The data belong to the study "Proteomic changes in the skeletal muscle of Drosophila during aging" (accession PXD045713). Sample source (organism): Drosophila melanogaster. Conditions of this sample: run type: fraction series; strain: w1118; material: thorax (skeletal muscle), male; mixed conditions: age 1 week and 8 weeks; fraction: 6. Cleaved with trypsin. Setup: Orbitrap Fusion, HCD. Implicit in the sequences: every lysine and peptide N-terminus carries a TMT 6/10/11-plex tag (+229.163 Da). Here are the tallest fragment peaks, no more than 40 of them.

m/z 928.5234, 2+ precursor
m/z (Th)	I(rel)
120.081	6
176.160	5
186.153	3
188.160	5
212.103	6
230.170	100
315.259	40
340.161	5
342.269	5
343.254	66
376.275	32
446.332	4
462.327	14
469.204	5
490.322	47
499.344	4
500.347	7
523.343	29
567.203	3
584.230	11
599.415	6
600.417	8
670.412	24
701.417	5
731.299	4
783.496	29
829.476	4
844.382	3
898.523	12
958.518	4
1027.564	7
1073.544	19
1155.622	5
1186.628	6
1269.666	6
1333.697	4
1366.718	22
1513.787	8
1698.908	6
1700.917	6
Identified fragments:
m/z 376.28: y1
m/z 523.34: y2
m/z 670.41: y3
m/z 783.50: y4
m/z 898.52: y5
m/z 1027.56: y6
m/z 1155.62: y7
m/z 1269.67: y8
m/z 1366.72: y9
m/z 1513.79: y10
m/z 343.25: b1
m/z 490.32: b2
m/z 701.42: b4
m/z 829.48: b5
m/z 958.52: b6
m/z 1073.54: b7
m/z 1186.63: b8
m/z 1333.70: b9
m/z 315.26: a1
m/z 462.33: a2
m/z 212.10: internal PN
m/z 340.16: internal PNQ
m/z 469.20: internal PNQE
m/z 584.23: internal PNQED
m/z 120.08: imm. F
m/z 230.17: intact tag
Sequence: IFPNQEDLFFK
Estimated confidence: 99%
Other contenders: none
Chemical formula: C84[13C]8H136N16[15N]2O22
Monoisotopic mass: 1855.0286 Da
Intensity explained: 88%
Observed mass: 1855.032 Da